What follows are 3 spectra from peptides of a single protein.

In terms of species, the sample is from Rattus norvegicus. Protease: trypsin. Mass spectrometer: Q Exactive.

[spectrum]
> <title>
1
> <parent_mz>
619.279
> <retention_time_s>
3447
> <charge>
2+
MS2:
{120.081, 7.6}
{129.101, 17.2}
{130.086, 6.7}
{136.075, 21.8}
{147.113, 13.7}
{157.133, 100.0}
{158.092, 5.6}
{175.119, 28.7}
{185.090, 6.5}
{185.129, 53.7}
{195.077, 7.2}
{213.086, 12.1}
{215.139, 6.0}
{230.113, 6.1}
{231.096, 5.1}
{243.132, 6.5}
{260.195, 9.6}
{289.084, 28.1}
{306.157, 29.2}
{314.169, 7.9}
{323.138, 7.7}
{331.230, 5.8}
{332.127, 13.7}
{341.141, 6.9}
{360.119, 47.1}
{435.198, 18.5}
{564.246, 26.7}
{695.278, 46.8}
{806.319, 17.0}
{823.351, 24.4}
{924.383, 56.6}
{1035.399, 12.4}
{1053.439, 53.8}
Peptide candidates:
- ALETQMEEMR [firm]
Fragment assignments: a2 = 157.133, y1-NH3 = 158.092, y1 = 175.119, b2 = 185.129, internal ET-H2O = 213.086, internal LE-CO = 215.139, internal TQ = 230.113, internal ET = 231.096, internal LE = 243.132, y2 = 306.157, b3 = 314.169, y3 = 435.198, y4 = 564.246, y5 = 695.278, y6-NH3 = 806.319, y6 = 823.351, y7 = 924.383, y8 = 1053.439

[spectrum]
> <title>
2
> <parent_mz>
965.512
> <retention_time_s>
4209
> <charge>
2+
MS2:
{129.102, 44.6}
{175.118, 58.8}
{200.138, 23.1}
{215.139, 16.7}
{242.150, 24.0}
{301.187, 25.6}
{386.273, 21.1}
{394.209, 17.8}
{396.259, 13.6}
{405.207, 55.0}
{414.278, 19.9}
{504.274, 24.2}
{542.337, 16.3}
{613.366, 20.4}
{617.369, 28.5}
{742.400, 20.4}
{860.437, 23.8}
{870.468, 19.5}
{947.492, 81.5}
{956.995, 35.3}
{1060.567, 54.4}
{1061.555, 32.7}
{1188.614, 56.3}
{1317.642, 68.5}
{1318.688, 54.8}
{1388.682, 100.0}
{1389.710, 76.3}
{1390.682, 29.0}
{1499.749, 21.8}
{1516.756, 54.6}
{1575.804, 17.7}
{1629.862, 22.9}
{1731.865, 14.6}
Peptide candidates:
- KATLQAEQLSNELVTER [firm]
Fragment assignments: y1 = 175.118, b2 = 200.138, internal TL = 215.139, internal LQ = 242.150, b3 = 301.187, a4 = 386.273, b4-H2O = 396.259, y3 = 405.207, b4 = 414.278, y4 = 504.274, b5 = 542.337, b6 = 613.366, y5 = 617.369, b7 = 742.400, y7 = 860.437, b8 = 870.468, y8 = 947.492, parent-NH3^2 = 956.995, y9 = 1060.567, y10 = 1188.614, y11 = 1317.642, y12 = 1388.682, y13-NH3 = 1499.749, y13 = 1516.756, y14 = 1629.862

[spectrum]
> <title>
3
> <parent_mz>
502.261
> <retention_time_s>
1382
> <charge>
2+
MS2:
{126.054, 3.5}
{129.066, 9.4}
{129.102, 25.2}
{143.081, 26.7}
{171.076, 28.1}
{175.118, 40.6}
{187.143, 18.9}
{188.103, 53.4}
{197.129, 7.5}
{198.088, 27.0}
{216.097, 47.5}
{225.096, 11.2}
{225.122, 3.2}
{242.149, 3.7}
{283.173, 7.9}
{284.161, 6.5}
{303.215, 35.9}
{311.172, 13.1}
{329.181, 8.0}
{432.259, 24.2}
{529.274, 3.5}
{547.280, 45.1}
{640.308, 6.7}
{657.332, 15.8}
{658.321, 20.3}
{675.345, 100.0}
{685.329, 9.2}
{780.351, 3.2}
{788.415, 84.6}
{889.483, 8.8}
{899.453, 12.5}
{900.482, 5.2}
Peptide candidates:
- NTLQDEKR [firm]
Fragment assignments: y1 = 175.118, a2 = 188.103, b2-H2O = 198.088, b2 = 216.097, internal LQ = 242.149, y2 = 303.215, b3-H2O = 311.172, b3 = 329.181, y3 = 432.259, y4-H2O = 529.274, y4 = 547.280, y5-H2O = 657.332, y5-NH3 = 658.321, y5 = 675.345, y6 = 788.415, y7 = 889.483

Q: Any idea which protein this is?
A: Myosin-11 (Fragments) (Myh11, Q63862).

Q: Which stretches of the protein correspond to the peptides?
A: ALETQMEEMR (891-900), NTLQDEKR (1080-1087), KATLQAEQLSNELVTER (1116-1132).

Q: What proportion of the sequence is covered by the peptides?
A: Together they cover 35 out of 1327 residues (3%).